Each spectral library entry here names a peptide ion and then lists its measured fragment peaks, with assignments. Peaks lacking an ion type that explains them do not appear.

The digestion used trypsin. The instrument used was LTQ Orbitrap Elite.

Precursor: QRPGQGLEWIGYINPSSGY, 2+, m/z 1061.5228
'136.075','4' = immonium Y
'182.081','3' = y(1)
'185.092','4' = int(PS)
'212.103','5' = int(NP)
'228.134','2' = int(IN)
'239.102','3' = y(2)
'268.140','8' = b(2)-NH3
'285.167','13' = b(2)
'326.135','7' = y(3)
'329.145','4' = int(PSSG)
'386.167','3' = int(NPSS)
'413.167','5' = y(4)
'448.218','3' = int(GYIN)
'492.211','7' = y(5)-H2O
'510.220','100' = y(5)
'526.769','2' = b(9) 2+
'567.302','3' = b(5)
'583.308','2' = b(10) 2+
'606.249','4' = y(6)-H2O
'611.821','7' = b(11) 2+
'624.263','30' = y(6)
'684.345','3' = b(12)-H2O 2+
'693.353','14' = b(12) 2+
'749.893','7' = b(13) 2+
'797.910','4' = b(14)-H2O 2+
'806.917','12' = b(14) 2+
'849.421','2' = b(8)-NH3
'855.439','4' = b(15) 2+
'866.450','11' = b(8)
'890.448','4' = b(16)-NH3 2+
'933.467','4' = b(17)-H2O 2+
'957.434','8' = y(9)
'961.978','2' = b(18)-H2O 2+
'1035.507','3' = b(9)-NH3
'1052.521','25' = b(9)
'1070.516','3' = y(10)
'1137.617','7' = a(10)
'1148.590','7' = b(10)-NH3
'1165.614','29' = b(10)
'1205.614','3' = b(11)-NH3
'1222.635','10' = b(11)
'1357.705','4' = a(12)
'1368.673','4' = b(12)-NH3
'1385.698','16' = b(12)
'1470.789','13' = a(13)
'1481.754','8' = b(13)-NH3
'1498.784','39' = b(13)
'1584.835','5' = a(14)
'1595.800','17' = b(14)-NH3
'1612.827','61' = b(14)
'1837.882','3' = y(17)
Estimated probability: 0.99

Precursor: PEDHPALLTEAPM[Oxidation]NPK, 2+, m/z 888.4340
'110.071','12' = immonium H
'129.102','4' = y(1)-H2O
'244.165','45' = y(2)
'253.092','8' = int(DH)
'342.129','14' = b(3)
'451.193','51' = a(4)
'461.179','6' = b(4)-H2O
'479.188','90' = b(4)
'538.299','12' = y(5)-CH4SO
'576.240','7' = b(5)
'585.269','8' = y(5)-NH3
'602.297','33' = y(5)
'647.279','11' = b(6)
'673.334','24' = y(6)
'760.363','24' = b(7)
'856.436','43' = p-CH4SO 2+
'873.447','22' = b(8)
'903.425','24' = y(8)
'1016.505','24' = y(9)
'1103.535','18' = b(10)
'1129.588','15' = y(10)
'1174.575','38' = b(11)
'1233.683','38' = y(12)-CH4SO
'1297.681','100' = y(12)
'1532.694','12' = b(14)
Estimated probability: 0.85
Not ruled out: PEDHPALLTEAP[Oxidation]MNPK, probability 0.15